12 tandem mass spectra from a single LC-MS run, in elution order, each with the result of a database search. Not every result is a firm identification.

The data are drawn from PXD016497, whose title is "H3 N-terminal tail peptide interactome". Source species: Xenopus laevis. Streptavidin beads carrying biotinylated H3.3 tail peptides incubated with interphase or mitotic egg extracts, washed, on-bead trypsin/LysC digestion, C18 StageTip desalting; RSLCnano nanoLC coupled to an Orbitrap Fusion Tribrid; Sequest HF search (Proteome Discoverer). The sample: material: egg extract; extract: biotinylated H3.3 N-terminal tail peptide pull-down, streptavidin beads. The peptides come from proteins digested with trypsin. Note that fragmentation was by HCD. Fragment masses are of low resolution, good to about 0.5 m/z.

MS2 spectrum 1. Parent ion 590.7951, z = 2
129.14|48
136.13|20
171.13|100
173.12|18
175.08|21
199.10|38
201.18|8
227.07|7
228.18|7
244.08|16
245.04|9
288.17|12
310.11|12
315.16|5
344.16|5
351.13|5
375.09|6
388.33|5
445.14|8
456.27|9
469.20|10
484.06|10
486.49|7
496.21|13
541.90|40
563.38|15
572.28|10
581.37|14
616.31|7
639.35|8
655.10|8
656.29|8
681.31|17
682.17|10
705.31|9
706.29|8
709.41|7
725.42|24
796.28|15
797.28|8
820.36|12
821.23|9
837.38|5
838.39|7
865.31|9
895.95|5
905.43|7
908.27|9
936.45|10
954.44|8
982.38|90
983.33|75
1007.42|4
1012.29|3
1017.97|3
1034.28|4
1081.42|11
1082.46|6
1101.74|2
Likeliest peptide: VVGEDGQSVYK (0.90)
Calculated monoisotopic mass: 1179.5772 Da | Bonds covered: 7 of 10 | Residues whose order the peaks leave open: G3-E4, G6-Q7, S8-V9
Interpreted peaks: 129.14 -> y1-18 | 136.13 -> Imm-Y | 171.13 -> a2 | 199.10 -> b2 | 228.18 -> a3 | 310.11 -> y2 | 496.21 -> y4 | 681.31 -> y6 | 682.17 -> y6 M+1 | 796.28 -> y7 | 797.28 -> y7 M+1 | 908.27 -> y8-17 | 982.38 -> y9 | 1034.28 -> b10 | 1081.42 -> y10 | 1082.46 -> y10 M+1

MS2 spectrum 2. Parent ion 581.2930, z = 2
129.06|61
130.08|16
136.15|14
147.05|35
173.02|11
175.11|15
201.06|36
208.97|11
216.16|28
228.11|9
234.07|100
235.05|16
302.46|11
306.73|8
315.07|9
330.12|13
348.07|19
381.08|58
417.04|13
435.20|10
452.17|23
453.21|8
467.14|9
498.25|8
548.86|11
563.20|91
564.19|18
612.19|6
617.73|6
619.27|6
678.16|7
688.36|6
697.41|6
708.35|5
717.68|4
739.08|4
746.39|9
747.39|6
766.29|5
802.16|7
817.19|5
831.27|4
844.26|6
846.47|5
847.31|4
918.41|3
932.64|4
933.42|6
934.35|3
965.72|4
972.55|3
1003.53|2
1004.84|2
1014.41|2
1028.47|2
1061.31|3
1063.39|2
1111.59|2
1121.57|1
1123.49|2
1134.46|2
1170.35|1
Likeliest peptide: not identified

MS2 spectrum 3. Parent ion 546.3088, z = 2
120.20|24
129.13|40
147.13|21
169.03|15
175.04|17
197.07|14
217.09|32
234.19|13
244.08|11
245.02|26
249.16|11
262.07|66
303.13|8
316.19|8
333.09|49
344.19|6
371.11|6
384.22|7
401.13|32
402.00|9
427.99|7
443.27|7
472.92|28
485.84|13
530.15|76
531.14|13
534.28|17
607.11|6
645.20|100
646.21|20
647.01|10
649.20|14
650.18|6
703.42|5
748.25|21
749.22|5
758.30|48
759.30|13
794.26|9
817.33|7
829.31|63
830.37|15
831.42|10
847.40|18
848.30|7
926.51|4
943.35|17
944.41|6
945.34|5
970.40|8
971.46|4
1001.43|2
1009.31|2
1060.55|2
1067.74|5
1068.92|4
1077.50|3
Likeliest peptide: FPVVSQSVTK (0.85); none of these (0.15)
Calculated monoisotopic mass: 1090.6023 Da | Bonds covered: 6 of 9 | Residues whose order the peaks leave open: Q6-T9
Interpreted peaks: 129.13 -> y1-18 | 147.13 -> y1 | 217.09 -> a2 | 245.02 -> b2 | 316.19 -> a3 or y6-18(2+) | 344.19 -> b3 | 443.27 -> b4 | 472.92 -> y9(2+) | 530.15 -> b5 | 531.14 -> b5 M+1 | 649.20 -> y6 | 650.18 -> y6 M+1 | 748.25 -> y7 | 749.22 -> y7 M+1 | 847.40 -> y8 | 848.30 -> y8 M+1 | 926.51 -> y9-18

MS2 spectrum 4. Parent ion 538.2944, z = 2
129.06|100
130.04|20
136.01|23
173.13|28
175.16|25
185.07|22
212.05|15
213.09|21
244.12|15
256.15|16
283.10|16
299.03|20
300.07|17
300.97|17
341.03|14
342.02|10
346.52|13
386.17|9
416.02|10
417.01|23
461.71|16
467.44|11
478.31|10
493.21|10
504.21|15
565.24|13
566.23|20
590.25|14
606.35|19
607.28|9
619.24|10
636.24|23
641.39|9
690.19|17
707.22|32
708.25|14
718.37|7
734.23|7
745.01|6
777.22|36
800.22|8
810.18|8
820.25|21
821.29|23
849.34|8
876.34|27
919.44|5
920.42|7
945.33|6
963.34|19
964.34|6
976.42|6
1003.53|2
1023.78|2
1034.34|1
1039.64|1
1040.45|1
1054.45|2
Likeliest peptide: VGVLAASMEAK (0.95)
Calculated monoisotopic mass: 1074.5743 Da | Bonds covered: 7 of 10 | Residues whose order the peaks leave open: M8-K11
Interpreted peaks: 129.06 -> a2 | 256.15 -> b3 | 283.10 -> y5(2+) | 478.31 -> y4 | 493.21 -> b6-18 | 565.24 -> y5 | 619.24 -> y6-17 | 636.24 -> y6 | 690.19 -> y7-17 | 707.22 -> y7 | 708.25 -> y7 M+1 | 820.25 -> y8 | 919.44 -> y9 | 976.42 -> y10

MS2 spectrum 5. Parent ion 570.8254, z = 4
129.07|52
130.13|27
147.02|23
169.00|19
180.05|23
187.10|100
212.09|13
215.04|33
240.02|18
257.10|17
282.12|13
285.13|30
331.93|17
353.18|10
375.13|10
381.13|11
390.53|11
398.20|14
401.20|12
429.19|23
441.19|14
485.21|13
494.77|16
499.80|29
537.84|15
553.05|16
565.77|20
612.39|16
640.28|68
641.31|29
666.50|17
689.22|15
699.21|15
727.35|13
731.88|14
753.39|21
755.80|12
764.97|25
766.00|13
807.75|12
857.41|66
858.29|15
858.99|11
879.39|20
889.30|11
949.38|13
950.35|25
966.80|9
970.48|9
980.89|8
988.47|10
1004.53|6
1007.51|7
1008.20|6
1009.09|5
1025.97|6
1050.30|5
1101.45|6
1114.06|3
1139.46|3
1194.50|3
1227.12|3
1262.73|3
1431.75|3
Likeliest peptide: TIAPALVGKNLDVVEQEKIDK (0.98)
Calculated monoisotopic mass: 2279.2737 Da | Bonds covered: 8 of 20 | From protein: phosphopyruvate hydratase (eno1.L, A0A1L8FLY7) | Taxon: Xenopus laevis | Residues whose order the peaks leave open: A3-P4, A5-L6, G8-V13, V14-K18, I19-D20
Interpreted peaks: 129.07 -> y1-18 | 147.02 -> y1 | 187.10 -> a2 | 215.04 -> b2 | 375.13 -> y3 | 485.21 -> y4-18 | 494.77 -> y8(2+) | 666.50 -> b7 | 727.35 -> y20(3+) | 807.75 -> y14(2+) | 857.41 -> y15(2+) | 889.30 -> y7 or b17(2+) | 949.38 -> y17(2+) | 970.48 -> y8-18 | 988.47 -> y8

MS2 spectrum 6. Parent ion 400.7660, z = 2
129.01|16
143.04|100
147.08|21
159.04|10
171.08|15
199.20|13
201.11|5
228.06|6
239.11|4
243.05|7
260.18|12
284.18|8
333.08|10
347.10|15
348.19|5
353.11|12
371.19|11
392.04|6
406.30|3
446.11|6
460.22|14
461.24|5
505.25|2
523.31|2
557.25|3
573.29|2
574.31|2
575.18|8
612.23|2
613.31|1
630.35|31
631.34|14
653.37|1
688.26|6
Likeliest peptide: GLGILSLK (0.90)
Calculated monoisotopic mass: 799.5167 Da | Bonds covered: 6 of 7 | Residues whose order the peaks leave open: G1-L2
Interpreted peaks: 129.01 -> y1-18 | 143.04 -> a2 | 147.08 -> y1 | 171.08 -> b2 | 228.06 -> b3 | 243.05 -> y2-17 | 260.18 -> y2 | 347.10 -> y3 | 460.22 -> y4 | 461.24 -> y4 M+1 | 523.31 -> b6-18 | 573.29 -> y5 | 630.35 -> y6 | 631.34 -> y6 M+1

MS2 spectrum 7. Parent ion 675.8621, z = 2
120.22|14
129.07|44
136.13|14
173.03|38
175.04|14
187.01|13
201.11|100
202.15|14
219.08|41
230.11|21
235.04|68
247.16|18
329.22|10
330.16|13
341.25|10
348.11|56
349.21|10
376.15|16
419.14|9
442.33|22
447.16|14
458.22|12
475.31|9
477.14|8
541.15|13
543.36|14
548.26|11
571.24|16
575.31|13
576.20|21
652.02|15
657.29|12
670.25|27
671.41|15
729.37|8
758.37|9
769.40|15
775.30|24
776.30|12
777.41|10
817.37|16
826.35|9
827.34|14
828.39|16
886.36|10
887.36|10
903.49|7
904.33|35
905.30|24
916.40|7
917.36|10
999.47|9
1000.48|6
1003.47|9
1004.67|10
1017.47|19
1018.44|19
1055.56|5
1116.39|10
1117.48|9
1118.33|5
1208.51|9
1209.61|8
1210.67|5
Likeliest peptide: unidentified

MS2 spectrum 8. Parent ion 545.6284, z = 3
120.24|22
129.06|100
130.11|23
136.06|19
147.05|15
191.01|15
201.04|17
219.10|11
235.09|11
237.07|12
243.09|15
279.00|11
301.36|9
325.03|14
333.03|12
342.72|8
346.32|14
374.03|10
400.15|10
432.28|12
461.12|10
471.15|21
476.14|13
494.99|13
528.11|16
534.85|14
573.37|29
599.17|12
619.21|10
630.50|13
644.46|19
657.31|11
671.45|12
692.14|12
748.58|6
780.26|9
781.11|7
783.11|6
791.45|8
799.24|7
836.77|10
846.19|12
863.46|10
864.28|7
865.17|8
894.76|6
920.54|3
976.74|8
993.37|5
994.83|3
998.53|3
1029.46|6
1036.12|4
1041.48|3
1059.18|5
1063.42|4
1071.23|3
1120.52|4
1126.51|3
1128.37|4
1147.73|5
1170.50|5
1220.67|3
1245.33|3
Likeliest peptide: unassigned

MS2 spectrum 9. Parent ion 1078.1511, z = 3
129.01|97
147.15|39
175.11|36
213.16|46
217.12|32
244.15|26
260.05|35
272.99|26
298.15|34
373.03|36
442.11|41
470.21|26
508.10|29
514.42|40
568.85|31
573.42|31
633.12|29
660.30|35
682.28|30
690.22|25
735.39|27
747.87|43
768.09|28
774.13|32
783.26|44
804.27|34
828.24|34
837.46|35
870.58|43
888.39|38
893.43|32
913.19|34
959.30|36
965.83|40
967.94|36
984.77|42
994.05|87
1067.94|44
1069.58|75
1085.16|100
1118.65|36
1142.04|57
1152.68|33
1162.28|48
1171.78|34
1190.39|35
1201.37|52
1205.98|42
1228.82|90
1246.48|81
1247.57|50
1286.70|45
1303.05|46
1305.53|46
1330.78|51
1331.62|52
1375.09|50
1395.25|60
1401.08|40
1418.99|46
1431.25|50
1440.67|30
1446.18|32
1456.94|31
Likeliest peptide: no peptide assigned

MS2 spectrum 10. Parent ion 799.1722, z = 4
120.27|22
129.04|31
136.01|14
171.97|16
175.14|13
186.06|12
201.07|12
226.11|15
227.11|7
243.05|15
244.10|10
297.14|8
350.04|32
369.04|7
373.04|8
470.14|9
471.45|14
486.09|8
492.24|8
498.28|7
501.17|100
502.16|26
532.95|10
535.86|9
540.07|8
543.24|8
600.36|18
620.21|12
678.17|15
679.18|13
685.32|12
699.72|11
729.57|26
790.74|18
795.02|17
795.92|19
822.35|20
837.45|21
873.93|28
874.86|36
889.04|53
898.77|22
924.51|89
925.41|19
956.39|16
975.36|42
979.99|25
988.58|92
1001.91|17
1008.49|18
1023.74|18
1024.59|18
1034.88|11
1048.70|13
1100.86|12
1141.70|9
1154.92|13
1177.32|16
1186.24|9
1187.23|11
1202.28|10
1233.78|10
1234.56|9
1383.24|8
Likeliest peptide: no peptide assigned

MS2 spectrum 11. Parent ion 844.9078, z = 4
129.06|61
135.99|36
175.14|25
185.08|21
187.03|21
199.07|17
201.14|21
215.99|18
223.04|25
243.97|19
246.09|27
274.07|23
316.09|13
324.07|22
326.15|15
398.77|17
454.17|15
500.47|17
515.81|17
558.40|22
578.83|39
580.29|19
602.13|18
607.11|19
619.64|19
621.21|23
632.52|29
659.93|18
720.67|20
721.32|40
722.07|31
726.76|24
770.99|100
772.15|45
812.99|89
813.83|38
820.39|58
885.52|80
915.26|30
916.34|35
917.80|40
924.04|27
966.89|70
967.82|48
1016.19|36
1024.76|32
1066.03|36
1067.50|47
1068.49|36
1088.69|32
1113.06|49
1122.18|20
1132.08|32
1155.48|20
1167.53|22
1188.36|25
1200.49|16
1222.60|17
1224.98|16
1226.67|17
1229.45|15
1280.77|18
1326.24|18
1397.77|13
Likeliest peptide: DAHYALEDLSQSDYEVVGLDWTIRPQEAR (0.90)
Calculated monoisotopic mass: 3375.6008 Da | Bonds covered: 12 of 28 | Residues whose order the peaks leave open: D1-A2, A5-D8, L9-Q11, S12-D13, Y14-E15, G18-D20, W21-E27
Interpreted peaks: 135.99 -> Imm-Y | 175.14 -> y1 | 187.03 -> b2 | 243.97 -> b4(2+) | 246.09 -> y2 | 324.07 -> b3 | 558.40 -> b10(2+) or b5 | 578.83 -> y9(2+) | 721.32 -> y12(2+) | 770.99 -> y13(2+) | 820.39 -> y14(2+) | 915.26 -> b8 | 966.89 -> y16(2+) | 1067.50 -> y18(2+) | 1222.60 -> y21-18(2+) | 1226.67 -> b11-17

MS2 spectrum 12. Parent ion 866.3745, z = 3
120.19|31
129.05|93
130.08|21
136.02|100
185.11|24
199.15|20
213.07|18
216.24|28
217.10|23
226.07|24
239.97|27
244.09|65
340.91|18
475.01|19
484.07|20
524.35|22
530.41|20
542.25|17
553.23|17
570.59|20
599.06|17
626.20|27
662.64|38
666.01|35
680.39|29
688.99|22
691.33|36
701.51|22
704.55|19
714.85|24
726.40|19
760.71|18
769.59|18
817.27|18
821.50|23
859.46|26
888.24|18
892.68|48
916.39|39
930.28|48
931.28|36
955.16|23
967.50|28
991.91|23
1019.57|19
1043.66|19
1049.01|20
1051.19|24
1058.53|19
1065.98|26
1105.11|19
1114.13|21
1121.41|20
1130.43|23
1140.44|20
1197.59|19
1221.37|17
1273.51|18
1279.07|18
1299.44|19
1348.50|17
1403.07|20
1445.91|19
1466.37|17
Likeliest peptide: no confident match